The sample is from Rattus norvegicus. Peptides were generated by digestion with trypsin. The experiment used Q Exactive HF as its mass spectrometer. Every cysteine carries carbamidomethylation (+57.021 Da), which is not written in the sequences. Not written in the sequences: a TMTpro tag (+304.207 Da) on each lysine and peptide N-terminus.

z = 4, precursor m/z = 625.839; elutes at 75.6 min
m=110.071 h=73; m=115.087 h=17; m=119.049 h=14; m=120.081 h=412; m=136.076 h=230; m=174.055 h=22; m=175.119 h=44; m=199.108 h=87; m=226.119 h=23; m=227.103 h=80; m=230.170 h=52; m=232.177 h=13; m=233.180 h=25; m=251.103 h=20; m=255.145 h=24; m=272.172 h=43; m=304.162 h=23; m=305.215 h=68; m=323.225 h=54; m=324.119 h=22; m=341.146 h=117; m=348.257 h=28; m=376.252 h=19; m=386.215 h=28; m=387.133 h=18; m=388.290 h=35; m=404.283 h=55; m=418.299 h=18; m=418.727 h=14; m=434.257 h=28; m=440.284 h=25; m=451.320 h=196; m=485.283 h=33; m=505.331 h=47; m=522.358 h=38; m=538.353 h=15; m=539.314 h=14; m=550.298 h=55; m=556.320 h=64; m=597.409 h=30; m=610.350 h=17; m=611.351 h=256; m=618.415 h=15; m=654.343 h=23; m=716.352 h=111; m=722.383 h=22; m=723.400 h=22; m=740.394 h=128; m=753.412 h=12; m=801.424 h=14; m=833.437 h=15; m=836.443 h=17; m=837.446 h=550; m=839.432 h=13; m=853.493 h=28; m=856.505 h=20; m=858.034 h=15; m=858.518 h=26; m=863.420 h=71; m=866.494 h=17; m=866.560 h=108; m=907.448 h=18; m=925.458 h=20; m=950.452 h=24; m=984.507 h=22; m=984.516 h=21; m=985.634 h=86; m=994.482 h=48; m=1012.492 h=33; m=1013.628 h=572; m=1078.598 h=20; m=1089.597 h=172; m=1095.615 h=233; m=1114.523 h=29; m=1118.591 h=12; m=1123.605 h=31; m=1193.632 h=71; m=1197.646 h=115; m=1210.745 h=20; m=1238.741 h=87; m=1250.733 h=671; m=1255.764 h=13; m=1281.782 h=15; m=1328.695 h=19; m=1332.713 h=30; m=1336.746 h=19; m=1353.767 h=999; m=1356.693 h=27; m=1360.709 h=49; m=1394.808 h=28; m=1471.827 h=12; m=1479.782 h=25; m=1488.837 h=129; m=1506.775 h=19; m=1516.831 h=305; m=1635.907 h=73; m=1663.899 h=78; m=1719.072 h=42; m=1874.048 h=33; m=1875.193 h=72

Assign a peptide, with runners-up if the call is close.
EKFPQDYFPECK, probability 0.99

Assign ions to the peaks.
120.08 F immonium; 136.08 Y immonium; 199.11 internal-PE-CO; 226.12 internal-PQ; 227.10 internal-PE; 305.22 cleaved tag; 341.15 internal-PQD; 387.13 internal-PEC; 434.26 b1; 451.32 y1; 611.35 y2; 722.38 y3-H2O; 740.39 y3; 837.45 y4; 866.56 b2; 984.52 y5; 985.63 a3; 1013.63 b3; 1210.75 a5; 1238.74 b5; 1336.75 b6-NH3; 1353.77 b6; 1488.84 a7; 1516.83 b7; 1635.91 a8; 1663.90 b8
Likely co-fragmented peptide: YADVIIPR, 2+, precursor 625.88. Ions: 175.12 y1; 272.17 y2; 539.31 b2; 597.41 y5; 654.34 b3; 753.41 b4; 866.49 b5